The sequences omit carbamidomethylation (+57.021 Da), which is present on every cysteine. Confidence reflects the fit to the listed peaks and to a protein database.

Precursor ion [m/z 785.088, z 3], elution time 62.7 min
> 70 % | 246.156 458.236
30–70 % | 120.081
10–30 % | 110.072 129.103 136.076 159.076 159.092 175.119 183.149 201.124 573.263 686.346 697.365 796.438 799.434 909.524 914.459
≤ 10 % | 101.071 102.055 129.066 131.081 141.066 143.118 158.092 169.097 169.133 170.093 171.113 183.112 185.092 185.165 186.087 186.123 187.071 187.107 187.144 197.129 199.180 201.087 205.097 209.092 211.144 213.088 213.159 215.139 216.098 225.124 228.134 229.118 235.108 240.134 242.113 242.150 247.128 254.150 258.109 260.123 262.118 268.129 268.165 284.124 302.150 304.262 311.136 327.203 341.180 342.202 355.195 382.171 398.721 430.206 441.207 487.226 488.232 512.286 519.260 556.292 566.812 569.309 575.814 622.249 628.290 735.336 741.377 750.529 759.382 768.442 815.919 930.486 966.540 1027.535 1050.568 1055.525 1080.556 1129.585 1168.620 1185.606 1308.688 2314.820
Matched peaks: 175.12 y1 | 246.16 y2 | 458.24 y4 | 573.26 y5 | 686.35 y6 | 799.43 y7 | 914.46 y8 | 1027.54 y9 | 1185.61 y11 | 211.14 b2 | 268.17 b3 | 512.29 b5 | 569.31 b6 | 697.37 b7 | 796.44 b8 | 909.52 b9 | 966.54 b10 | 158.09 y1-NH3 | 441.21 y4-NH3 | 1050.57 b11-NH3 | 1308.69 b14-H2O | 183.15 a2 | 768.44 a8 | 131.08 internal GT-CO | 141.07 internal GT-H2O | 143.12 internal LG-CO | 159.08 internal GT | 171.11 internal LG | 185.09 internal DP-CO | 185.17 internal VL-CO | 186.09 internal GQ | 187.07 internal DA | 187.14 internal TL-CO | 197.13 internal TL-H2O | 201.12 internal LD-CO | 205.10 internal FG | 213.09 internal DP | 213.16 internal VL | 215.14 internal TL | 228.13 internal QV | 229.12 internal LD | 242.11 internal GTT-H2O | 260.12 internal GTT | 284.12 internal PDA | 302.15 internal GPF | 342.20 internal LDL | 430.21 internal PFGQ | 101.07 imm(Q) | 120.08 imm(F)
Candidates:
  PLGPFGQVLGTTGTLDLLDPDAR (confidence 0.99)
Molecular formula: C105H169N27O34
Matched intensity: 70%
Bonds covered: 17 of 22

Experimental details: The biological source of the sample is Macrostomum lignano. Sample conditions: strain: DV1. The sample was digested using trypsin. The spectra come from Q Exactive, and fragmentation was by HCD.